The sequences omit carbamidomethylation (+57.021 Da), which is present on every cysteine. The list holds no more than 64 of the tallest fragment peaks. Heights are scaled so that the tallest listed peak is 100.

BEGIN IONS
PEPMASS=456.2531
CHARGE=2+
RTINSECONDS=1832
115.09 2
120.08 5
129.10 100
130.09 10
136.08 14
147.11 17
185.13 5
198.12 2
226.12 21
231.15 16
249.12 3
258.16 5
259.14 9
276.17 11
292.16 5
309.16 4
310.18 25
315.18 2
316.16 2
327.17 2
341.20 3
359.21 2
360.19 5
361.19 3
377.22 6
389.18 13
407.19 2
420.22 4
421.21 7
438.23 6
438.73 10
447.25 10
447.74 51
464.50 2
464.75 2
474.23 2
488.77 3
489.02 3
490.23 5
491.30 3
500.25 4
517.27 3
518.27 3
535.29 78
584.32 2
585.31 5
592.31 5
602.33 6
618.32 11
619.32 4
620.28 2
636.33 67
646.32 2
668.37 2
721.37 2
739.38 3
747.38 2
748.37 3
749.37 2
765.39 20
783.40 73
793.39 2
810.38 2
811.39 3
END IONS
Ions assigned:
- 120.08: imm(F)
- 129.10: y1-H2O
- 130.09: y1-NH3
- 136.08: imm(Y)
- 147.11: y1
- 198.12: internal PQ-CO
- 226.12: internal PQ
- 249.12: internal FT
- 258.16: b2-H2O
- 259.14: b2-NH3
- 276.17: b2
- 292.16: y2-H2O
- 309.16: internal TPQ-H2O
- 310.18: y2
- 327.17: internal TPQ
- 359.21: b3-H2O
- 360.19: b3-NH3
- 377.22: b3
- 389.18: internal PQY
- 420.22: y3-H2O
- 421.21: y3-NH3
- 438.23: y3
- 447.25: parent-H2O 2+
- 447.74: parent-NH3 2+
- 474.23: internal FTPQ
- 490.23: internal TPQY
- 517.27: y4-H2O
- 518.27: y4-NH3
- 535.29: y4
- 584.32: b5-H2O
- 585.31: b5-NH3
- 602.33: b5
- 618.32: y5-H2O
- 636.33: y5
- 747.38: b6-H2O
- 748.37: b6-NH3
- 765.39: b6
- 783.40: y6
What it could be: {"KFTPQYK": 0.99}
Elemental formula: C44H66N10O11
Monoisotopic mass: 910.4913 Da
Precursor error: +0.4 ppm
Explained intensity: 87%
Cleavages seen: 6 of 6
Protein match: Inositol hexakisphosphate kinase 2 (IP6K2, Q9UHH9)
Residues: 61-67
Organism: Homo sapiens
Observed mass: 910.492 Da
Order taken from the database: none

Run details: The sample was prepared from Homo sapiens. Proteolysis: trypsin. Ion dissociation was performed by HCD.